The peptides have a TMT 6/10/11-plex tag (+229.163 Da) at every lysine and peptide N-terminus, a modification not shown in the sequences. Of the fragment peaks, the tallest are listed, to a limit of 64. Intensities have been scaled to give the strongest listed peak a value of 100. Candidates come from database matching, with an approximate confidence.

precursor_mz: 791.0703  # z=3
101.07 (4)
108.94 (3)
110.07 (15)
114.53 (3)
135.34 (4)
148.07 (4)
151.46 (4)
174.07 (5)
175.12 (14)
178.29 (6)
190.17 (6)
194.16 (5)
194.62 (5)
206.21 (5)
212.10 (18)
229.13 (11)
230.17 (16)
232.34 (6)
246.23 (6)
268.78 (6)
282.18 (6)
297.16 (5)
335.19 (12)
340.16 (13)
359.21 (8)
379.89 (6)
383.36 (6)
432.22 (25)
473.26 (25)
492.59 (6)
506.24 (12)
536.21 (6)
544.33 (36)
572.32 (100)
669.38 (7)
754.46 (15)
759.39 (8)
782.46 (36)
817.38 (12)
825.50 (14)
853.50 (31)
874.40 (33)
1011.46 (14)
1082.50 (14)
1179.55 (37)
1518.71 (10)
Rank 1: EGGVPLAPNQPAHGAQADQER - 99%
PTMs: only the fixed ones | Cleavages seen: 13 of 20 | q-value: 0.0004 | Source protein: Autophagy-related protein 13 (ATG13, A0A8C0YX87) | Residues: 340-360 | Order not shown by the fragments: P8-Q10, A15-D18, Q19-E20
Annotated peaks:
* 101.07 = immonium Q
* 110.07 = immonium H
* 175.12 = y1
* 212.10 = internal-PN
* 230.17 = cleaved tag
* 282.18 = internal-PLA
* 297.16 = internal-QPA
* 340.16 = internal-PNQ
* 359.21 = b1
* 432.22 = y3
* 473.26 = b3
* 506.24 = y9++
* 544.33 = a4
* 572.32 = b4
* 669.38 = b5
* 754.46 = a6
* 782.46 = b6
* 817.38 = y7
* 825.50 = a7
* 853.50 = b7
* 874.40 = y8
* 1011.46 = y9
* 1082.50 = y10
* 1179.55 = y11
* 1518.71 = y14

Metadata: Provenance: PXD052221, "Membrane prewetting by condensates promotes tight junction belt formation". The biological material was derived from Canis lupus familiaris. Experimental condition: strain: MDCK-II. The digestion used trypsin. The mass spectrometer was Orbitrap Fusion Lumos.